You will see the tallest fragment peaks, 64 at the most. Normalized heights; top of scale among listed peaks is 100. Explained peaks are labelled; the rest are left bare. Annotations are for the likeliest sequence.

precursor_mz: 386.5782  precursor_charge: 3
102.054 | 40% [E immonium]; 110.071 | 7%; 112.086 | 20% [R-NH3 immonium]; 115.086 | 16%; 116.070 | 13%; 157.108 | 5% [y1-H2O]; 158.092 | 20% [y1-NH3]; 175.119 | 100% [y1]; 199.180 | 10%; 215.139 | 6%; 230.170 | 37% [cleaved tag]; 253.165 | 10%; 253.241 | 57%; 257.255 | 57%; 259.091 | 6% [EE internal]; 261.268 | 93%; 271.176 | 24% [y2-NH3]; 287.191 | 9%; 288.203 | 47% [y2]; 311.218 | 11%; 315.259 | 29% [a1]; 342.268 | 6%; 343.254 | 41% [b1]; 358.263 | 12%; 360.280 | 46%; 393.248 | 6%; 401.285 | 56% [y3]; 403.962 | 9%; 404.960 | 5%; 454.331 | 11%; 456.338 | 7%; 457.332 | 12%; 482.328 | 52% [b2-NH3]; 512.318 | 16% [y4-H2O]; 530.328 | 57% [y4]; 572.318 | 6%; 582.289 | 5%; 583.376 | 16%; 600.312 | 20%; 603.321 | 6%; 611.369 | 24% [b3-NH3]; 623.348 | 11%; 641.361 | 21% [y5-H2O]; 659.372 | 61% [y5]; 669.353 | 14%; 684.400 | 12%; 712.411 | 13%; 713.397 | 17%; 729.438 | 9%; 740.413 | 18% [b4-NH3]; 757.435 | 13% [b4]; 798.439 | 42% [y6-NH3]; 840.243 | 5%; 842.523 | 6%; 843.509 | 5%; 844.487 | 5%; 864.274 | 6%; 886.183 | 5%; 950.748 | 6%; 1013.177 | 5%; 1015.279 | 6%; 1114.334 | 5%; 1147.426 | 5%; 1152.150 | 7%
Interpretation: (tmt)-LREELLR
Match probability: 0.50
Runners-up: (tmt)-LREELIR (0.50)

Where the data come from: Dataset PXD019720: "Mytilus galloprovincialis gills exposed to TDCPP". The origin of the sample is Mytilus galloprovincialis. Recorded for this sample: run type: fraction series; material: gills; mixed conditions: control, solvent control (acetone) and TDCPP 10 µg/L at 7 and 28 days; extract: high pH reversed-phase peptide fraction; fraction: fraction 4. For digestion, trypsin was used. Run on LTQ Orbitrap Elite.